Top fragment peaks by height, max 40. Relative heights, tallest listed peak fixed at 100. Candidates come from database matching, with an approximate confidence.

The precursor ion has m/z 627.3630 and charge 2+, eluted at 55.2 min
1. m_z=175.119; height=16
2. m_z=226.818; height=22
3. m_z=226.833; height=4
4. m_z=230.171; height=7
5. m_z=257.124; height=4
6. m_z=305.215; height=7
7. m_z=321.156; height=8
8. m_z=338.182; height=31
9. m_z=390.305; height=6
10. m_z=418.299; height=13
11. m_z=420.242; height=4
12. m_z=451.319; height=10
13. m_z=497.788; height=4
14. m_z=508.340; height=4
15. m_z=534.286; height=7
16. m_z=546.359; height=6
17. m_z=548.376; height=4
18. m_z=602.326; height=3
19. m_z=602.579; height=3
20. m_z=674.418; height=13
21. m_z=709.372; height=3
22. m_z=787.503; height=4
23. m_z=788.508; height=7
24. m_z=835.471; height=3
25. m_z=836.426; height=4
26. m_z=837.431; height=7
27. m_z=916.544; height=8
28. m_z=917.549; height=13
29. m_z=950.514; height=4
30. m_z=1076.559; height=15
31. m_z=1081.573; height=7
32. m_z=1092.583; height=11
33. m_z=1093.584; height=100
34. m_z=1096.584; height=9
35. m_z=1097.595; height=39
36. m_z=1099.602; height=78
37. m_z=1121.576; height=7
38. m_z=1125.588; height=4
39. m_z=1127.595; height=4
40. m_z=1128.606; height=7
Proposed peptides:
1. [TMTpro]-IQQLEYR - secure
PTMs: a TMTpro tag on the N-terminus; Molecular formula: C50[13C]7H93N13[15N]2O16; Calculated mass: 1252.7100 Da; Precursor error: +1.1 ppm; Intensity explained: 22%; Backbone bonds with an ion: 6 of 6
Peak assignments:
1. m_z=175.119; height=16; id=y_1
2. m_z=226.818; height=22; id=?
3. m_z=226.833; height=4; id=?
4. m_z=230.171; height=7; id=?
5. m_z=257.124; height=4; id=?
6. m_z=305.215; height=7; id=whole tag
7. m_z=321.156; height=8; id=y_2-NH3
8. m_z=338.182; height=31; id=y_2
9. m_z=390.305; height=6; id=a_1
10. m_z=418.299; height=13; id=b_1
11. m_z=420.242; height=4; id=?
12. m_z=451.319; height=10; id=?
13. m_z=497.788; height=4; id=?
14. m_z=508.340; height=4; id=?
15. m_z=534.286; height=7; id=?
16. m_z=546.359; height=6; id=b_2
17. m_z=548.376; height=4; id=?
18. m_z=602.326; height=3; id=?
19. m_z=602.579; height=3; id=?
20. m_z=674.418; height=13; id=b_3
21. m_z=709.372; height=3; id=?
22. m_z=787.503; height=4; id=b_4
23. m_z=788.508; height=7; id=?
24. m_z=835.471; height=3; id=?
25. m_z=836.426; height=4; id=y_6
26. m_z=837.431; height=7; id=?
27. m_z=916.544; height=8; id=b_5
28. m_z=917.549; height=13; id=?
29. m_z=950.514; height=4; id=?
30. m_z=1076.559; height=15; id=?
31. m_z=1081.573; height=7; id=?
32. m_z=1092.583; height=11; id=?
33. m_z=1093.584; height=100; id=?
34. m_z=1096.584; height=9; id=?
35. m_z=1097.595; height=39; id=?
36. m_z=1099.602; height=78; id=?
37. m_z=1121.576; height=7; id=?
38. m_z=1125.588; height=4; id=?
39. m_z=1127.595; height=4; id=?
40. m_z=1128.606; height=7; id=?

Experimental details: Protease used: trypsin. Measurements were performed with Orbitrap Fusion Lumos as the instrument.